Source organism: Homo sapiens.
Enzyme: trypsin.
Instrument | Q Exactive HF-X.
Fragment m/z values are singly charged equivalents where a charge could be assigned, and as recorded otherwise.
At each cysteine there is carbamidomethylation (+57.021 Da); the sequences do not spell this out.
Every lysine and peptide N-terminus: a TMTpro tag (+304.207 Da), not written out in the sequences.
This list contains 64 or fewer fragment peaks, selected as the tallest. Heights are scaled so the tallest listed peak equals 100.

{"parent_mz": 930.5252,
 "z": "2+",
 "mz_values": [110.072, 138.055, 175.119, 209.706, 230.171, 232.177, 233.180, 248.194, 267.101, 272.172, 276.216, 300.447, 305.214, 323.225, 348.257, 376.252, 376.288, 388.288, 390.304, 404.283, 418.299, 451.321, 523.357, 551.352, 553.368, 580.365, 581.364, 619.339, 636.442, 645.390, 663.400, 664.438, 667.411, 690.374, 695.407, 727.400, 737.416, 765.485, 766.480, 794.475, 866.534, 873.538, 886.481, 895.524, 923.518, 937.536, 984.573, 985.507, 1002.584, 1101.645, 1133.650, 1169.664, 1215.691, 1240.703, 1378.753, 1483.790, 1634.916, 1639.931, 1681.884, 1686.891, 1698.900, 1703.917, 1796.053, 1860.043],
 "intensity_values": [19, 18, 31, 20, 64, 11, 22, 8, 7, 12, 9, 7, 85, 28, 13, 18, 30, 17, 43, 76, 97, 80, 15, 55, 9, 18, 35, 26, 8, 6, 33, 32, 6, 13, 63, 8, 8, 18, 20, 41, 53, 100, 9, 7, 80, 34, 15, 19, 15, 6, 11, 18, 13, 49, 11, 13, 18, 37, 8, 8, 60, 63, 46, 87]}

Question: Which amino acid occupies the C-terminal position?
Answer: Lysine (K).

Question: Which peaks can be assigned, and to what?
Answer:
y1 451.321
y2 580.365
y3 727.400
y5 937.536
b1 418.299
b2 581.364
b3 695.407
b4 794.475
b5 923.518
b7 1133.650
y3-CH4SO 663.400
y5-CH4SO 873.538
y6-CH4SO 1002.584
y7-CH4SO 1101.645
y8-CH4SO 1215.691
y9-CH4SO 1378.753
a1 390.304
a2 553.368
a3 667.411
a4 766.480
a5 895.524
p 1860.043
intact tag 305.214

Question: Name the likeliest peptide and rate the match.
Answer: IYNVEPLM(ox)EK
ID confidence: 0.99

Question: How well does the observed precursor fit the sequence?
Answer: The error is -0.1 ppm relative to the theoretical m/z of 930.5253.